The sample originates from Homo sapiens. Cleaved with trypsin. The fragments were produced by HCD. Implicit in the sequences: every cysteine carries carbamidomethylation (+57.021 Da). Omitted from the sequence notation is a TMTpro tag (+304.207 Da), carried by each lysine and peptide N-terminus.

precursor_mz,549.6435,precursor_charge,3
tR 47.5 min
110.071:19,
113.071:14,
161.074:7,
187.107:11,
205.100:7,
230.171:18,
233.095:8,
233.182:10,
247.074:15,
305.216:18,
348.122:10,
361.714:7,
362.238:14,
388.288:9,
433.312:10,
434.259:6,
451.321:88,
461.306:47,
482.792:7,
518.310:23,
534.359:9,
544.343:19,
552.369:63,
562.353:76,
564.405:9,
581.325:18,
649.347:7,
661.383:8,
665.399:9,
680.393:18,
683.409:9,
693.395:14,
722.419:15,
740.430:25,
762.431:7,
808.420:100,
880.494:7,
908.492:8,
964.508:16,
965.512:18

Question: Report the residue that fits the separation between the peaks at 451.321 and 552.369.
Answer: They sit 101.048 apart, and that matches threonine (T) (residue mass 101.048).

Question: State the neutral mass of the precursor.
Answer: It is 1645.909 Da, since (m/z − 1.00728) × 3 gives that value.

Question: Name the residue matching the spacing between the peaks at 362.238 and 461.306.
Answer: Difference 99.068, in line with valine (V) (residue mass 99.068).

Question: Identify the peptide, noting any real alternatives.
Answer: GVTMDVGMTK, probability 99%

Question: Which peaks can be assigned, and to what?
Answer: 451.321 y1+ | 552.369 y2+ | 683.409 y3+ | 740.430 y4+ | 362.238 b1+ | 461.306 b2+ | 562.353 b3+ | 693.395 b4+ | 808.420 b5+ | 964.508 b7+ | 665.399 y3-H2O+ | 722.419 y4-H2O+ | 361.714 y4-H2O++ | 544.343 b3-H2O+ | 433.312 a2+ | 534.359 a3+ | 205.100 internal-TM-CO | 233.095 internal-TM | 247.074 internal-MD | 348.122 internal-TMD | 305.216 whole tag | 965.512 b7+ iso1